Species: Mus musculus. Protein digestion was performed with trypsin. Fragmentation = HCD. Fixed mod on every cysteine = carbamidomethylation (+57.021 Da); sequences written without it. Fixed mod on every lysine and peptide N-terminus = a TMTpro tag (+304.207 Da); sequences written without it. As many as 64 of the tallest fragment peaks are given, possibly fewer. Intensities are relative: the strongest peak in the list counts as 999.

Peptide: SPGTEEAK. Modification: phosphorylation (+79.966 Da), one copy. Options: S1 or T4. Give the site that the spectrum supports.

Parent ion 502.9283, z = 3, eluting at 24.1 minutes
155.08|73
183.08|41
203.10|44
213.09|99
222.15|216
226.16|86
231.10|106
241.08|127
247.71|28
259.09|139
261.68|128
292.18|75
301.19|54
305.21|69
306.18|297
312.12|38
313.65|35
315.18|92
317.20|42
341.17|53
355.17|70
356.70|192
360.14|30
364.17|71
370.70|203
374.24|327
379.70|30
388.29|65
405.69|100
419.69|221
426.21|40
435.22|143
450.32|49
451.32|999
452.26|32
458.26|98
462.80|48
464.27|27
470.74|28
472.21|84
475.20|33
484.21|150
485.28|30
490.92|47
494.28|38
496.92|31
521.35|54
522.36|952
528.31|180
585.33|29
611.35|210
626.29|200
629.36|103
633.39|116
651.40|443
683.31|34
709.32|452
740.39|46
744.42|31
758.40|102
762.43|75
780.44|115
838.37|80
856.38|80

Agreement with b1 at 472.21 and b3 at 626.29 is found for S1 but not for T4. S[Phospho]PGTEEAK, modified at S1.

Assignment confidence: 0.99
Ions assigned:
155.08 internal-PG
203.10 internal-TE-CO
213.09 internal-TE-H2O
226.16 y1 2+
231.10 internal-TE
241.08 internal-EE-H2O
259.09 internal-EE
261.68 y2 2+
305.21 whole tag
317.20 y3-H2O 2+
360.14 internal-TEE
451.32 y1
472.21 b1
496.92 prec-H2O 3+
522.36 y2
528.31 b3-H3PO4
626.29 b3
629.36 b4-H3PO4
633.39 y3-H2O
651.40 y3
709.32 b4-H2O
758.40 b5-H3PO4
762.43 y4-H2O
780.44 y4
838.37 b5-H2O
856.38 b5